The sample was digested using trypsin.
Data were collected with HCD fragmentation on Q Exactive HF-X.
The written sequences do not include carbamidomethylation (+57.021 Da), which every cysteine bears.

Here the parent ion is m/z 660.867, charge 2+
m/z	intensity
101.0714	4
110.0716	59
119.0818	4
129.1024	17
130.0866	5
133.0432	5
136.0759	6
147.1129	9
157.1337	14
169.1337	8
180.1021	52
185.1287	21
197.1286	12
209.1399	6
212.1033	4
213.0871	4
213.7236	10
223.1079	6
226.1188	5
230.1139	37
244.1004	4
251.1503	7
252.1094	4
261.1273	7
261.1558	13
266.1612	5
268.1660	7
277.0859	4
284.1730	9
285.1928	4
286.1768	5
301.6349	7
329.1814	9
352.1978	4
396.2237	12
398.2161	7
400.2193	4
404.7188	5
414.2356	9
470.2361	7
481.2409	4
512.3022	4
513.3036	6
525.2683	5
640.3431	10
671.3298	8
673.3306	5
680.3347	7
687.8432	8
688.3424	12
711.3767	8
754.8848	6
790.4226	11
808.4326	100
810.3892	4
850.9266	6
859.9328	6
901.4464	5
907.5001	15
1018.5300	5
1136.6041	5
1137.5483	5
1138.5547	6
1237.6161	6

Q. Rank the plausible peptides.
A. ALTQVPAGLGEHK
ID confidence: confident

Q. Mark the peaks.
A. imm. Q 101.07 | imm. H 110.07 | y1-H2O+ 129.10 | y1-NH3+ 130.09 | y1+ 147.11 | a2+ 157.13 | internal VP-CO 169.13 | b2+ 185.13 | internal VP 197.13 | internal TQ-H2O 212.10 | internal PAG 226.12 | internal TQ 230.11 | y2-H2O+ 266.16 | b3-H2O+ 268.17 | y2+ 284.17 | b3+ 286.18 | internal TQV 329.18 | b4-H2O+ 396.22 | y8++ 404.72 | b4+ 414.24 | y4+ 470.24 | b5+ 513.30 | internal PAGLGE 525.27 | y6+ 640.34 | y7+ 711.38 | y8-H2O+ 790.42 | y8+ 808.43 | y9+ 907.50 | y10-NH3+ 1018.53 | y11+ 1136.60